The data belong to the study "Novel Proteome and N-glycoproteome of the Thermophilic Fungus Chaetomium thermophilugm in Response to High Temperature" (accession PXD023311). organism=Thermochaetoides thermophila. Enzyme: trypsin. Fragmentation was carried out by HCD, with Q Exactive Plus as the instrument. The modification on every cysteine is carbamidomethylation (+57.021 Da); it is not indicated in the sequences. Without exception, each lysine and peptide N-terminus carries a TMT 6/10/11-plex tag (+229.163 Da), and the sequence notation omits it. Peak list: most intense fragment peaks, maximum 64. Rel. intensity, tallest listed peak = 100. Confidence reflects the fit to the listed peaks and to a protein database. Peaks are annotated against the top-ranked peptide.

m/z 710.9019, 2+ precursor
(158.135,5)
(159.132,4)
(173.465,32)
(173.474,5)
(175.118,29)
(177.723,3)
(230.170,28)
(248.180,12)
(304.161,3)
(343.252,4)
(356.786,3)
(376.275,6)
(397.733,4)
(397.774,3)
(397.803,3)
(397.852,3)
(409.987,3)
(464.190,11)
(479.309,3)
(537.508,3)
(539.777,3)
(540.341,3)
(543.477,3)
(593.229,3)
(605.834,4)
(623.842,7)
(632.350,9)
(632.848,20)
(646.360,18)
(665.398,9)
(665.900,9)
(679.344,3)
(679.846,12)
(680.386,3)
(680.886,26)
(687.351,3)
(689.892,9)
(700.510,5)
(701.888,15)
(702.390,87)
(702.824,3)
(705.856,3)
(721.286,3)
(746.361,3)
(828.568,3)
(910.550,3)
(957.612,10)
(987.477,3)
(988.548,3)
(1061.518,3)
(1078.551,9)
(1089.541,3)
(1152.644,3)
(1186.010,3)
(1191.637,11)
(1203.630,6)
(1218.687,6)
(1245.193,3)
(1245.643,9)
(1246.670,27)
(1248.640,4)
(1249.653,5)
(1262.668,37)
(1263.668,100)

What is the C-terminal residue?
R, that is, arginine.

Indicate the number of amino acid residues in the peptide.
It has 7 residues.

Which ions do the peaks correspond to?
175.118 y1+, 230.170 intact tag, 304.161 y2+, 343.252 b1+, 464.190 y3+, 479.309 b4++, 539.777 y6++, 593.229 y4+, 623.842 b6++, 700.510 b2+, 701.888 precursor-H2O++, 702.390 precursor-NH3++, 721.286 y5+, 828.568 b3+, 957.612 b4+, 1061.518 y6-NH3+, 1078.551 y6+, 1218.687 a6+, 1246.670 b6+

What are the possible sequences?
#1 LKQECER | 99%

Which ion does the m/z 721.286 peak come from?
Identity of m/z 721.286: y5+ - the last 5 residues (QECER), charge 1+.